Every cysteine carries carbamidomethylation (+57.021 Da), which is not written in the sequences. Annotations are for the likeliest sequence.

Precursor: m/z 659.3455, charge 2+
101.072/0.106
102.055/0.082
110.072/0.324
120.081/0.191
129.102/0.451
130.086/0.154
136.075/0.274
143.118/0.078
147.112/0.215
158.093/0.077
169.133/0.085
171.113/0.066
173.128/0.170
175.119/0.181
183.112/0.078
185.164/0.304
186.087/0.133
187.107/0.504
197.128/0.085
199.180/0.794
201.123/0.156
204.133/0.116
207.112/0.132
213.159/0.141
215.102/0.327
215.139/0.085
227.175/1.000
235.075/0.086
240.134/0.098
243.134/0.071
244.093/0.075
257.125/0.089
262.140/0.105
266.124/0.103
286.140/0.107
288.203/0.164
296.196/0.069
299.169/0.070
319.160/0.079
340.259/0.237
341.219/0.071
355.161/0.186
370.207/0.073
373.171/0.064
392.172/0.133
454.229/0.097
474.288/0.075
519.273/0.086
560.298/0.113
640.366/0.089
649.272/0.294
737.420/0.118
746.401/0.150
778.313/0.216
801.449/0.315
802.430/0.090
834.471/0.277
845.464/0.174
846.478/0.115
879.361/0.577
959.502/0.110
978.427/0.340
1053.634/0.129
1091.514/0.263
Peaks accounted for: 102.055 is imm E | 158.093 is y1-17 | 175.119 is y1 | 199.180 is a2 | 227.175 is b2 | 340.259 is b3 | 392.172 is y3 | 649.272 is y6 | 778.313 is y7 | 879.361 is y8 | 978.427 is y9 | 1091.514 is y10
Best match: LLLVTEGAEGCR
How sure: high, 99%
Elemental formula: C55H96N16O19S
Calculated monoisotopic mass: 1316.6758 Da
Protein: fructokinase (LOC100797023, C6TGN8)
Position in protein: 285-296
Observed mass: 1316.676 Da

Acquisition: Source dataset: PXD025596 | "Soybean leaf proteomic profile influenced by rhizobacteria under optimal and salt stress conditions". Sample species: Glycine max. Sample details: material: leaf; setting: growth chamber, vermiculite; time: 28 days after planting. Proteolysis was carried out with trypsin. Note that the instrument was Q Exactive HF.